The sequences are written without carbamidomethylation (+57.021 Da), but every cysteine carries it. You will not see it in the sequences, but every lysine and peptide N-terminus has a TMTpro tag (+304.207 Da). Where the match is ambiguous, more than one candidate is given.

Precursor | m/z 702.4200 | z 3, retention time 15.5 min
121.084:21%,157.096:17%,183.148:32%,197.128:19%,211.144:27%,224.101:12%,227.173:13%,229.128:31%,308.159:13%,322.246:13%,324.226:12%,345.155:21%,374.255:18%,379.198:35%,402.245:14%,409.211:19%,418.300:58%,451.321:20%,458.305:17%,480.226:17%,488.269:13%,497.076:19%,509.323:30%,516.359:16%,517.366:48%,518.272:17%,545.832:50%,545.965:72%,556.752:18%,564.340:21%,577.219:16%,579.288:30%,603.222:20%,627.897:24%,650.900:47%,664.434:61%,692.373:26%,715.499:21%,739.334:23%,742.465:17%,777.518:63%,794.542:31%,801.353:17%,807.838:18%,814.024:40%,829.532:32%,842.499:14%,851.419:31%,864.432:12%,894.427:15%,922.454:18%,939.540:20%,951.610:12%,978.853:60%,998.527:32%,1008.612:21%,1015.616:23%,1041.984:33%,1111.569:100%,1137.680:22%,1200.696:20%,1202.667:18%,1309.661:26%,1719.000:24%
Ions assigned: y4 (480.226); y5 +V (579.288); y6 +L (692.373); y9 +PLL (1015.616); y11 +QG (1200.696); b1 +L (418.300); b2 +V (517.366); b3 +F (664.434); b4 +L (777.518); y10-CH4SO (1008.612); int. PLL (324.226)
Top hit: LVFLQQGPLLLVAM(ox)SR (0.99)
Molecular formula: C91[13C]7H166N22[15N]2O24S; Monoisotopic mass: 2104.2403 Da; Precursor error: -1.0 ppm; From protein: Vacuolar fusion protein MON1 homolog B (MON1B, Q7L1V2); Organism: Homo sapiens; Observed mass: 2104.238 Da; Residues whose order the peaks leave open: Q6-G7, P8-L10, A13-R16

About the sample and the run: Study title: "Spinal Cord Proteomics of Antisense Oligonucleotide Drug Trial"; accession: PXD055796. This sample is of Homo sapiens origin. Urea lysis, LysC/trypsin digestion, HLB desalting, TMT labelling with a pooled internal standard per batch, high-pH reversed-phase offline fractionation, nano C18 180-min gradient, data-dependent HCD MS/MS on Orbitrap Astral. Sample conditions: run type: fraction series; material: spinal cord tissue; extract: high-pH reversed-phase peptide fraction; fraction: 62. Peptides were generated by digestion with trypsin. Spectra were recorded on Orbitrap Astral using HCD fragmentation.